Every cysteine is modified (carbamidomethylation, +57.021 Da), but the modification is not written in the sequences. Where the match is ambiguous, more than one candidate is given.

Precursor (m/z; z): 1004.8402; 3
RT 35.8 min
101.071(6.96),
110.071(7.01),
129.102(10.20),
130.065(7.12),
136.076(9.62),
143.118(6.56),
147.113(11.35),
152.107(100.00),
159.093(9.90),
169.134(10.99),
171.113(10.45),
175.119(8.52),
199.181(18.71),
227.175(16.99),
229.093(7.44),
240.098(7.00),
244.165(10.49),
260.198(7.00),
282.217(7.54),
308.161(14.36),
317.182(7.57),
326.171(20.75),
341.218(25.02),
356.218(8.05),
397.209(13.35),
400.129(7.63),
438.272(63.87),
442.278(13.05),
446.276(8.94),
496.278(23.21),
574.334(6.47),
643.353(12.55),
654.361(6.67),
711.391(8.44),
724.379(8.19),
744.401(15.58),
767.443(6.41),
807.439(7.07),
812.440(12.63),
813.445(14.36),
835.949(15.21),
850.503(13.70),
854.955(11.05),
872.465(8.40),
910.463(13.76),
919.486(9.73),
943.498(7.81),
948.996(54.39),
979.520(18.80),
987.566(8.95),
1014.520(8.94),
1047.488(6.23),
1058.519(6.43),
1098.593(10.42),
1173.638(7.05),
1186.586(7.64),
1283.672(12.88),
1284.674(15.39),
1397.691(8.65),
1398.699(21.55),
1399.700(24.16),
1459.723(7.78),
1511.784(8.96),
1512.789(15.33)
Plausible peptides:
1. ILEQCLNNMPEGPFK[+68.0262]ADHPLTTPPPK - 99%
Formula: C135H210N34O40S2
Calculated mass: 3011.4885 Da
Mass error: +3.4 ppm
Bonds covered: 12 of 25
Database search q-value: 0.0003
Taxon: Escherichia coli
Measured neutral mass: 3011.499 Da
Residues whose order the peaks leave open: Q4-N8, P10-E11, P13-D17, P19-T22
Ion assignments: 101.071 is imm(Q), 110.071 is imm(H), 129.102 is y1-H2O+, 147.113 is y1+, 171.113 is y3++, 199.181 is a2+, 227.175 is b2+, 244.165 is y2+, 341.218 is y3+, 356.218 is b3+, 397.209 is int(TTPP), 438.272 is y4+, 807.439 is y14++, 835.949 is y15++, 850.503 is y8+, 948.996 is y17++, 987.566 is y9+, 1014.520 is y18++

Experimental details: Material from Escherichia coli was analysed. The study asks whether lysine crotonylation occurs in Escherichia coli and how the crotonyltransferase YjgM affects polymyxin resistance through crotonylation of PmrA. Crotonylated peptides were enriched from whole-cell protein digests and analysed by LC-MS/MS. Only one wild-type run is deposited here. Experimental condition: material: whole-cell protein; genotype: wild type; extract: crotonyl-lysine peptide enrichment. Enzyme: trypsin. Peptides were fragmented with HCD and the spectra were recorded on Q Exactive.